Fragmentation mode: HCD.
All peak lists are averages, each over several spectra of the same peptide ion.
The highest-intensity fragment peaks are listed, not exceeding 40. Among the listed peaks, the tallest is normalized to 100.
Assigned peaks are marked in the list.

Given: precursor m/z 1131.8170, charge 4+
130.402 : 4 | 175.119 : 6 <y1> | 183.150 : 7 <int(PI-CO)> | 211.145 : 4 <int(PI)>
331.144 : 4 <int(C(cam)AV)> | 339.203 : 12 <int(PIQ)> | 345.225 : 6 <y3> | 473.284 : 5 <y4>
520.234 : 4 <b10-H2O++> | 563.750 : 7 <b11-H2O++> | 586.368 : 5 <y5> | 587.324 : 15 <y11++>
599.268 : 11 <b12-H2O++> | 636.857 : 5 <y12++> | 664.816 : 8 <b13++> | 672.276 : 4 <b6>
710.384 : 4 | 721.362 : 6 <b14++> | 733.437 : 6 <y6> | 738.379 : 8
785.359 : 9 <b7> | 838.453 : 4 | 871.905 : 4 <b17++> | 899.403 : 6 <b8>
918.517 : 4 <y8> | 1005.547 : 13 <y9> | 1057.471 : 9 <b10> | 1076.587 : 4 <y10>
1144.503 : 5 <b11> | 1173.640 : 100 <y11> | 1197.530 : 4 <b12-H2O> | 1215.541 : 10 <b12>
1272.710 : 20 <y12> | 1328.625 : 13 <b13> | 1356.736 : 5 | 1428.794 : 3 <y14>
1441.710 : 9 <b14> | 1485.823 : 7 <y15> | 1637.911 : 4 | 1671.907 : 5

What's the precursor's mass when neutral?
4523.239 Da = 4 × (m/z − 1.00728).

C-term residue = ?
Arginine, R.

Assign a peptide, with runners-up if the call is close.
HAAYNDINSASALIDDATC(cam)AVIVEPIQGEGGVVPASNAFLQGLR, 99%

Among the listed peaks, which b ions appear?
b6, b7, b8, b10, b11, b12, b13, b14 and b17.

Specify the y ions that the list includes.
y1, y3, y4, y5, y6, y8, y9, y10, y11, y12, y14 and y15.

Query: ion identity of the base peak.
m/z 1173.640 is identified as y11, representing the last 11 residues (PASNAFLQGLR), charge 1+.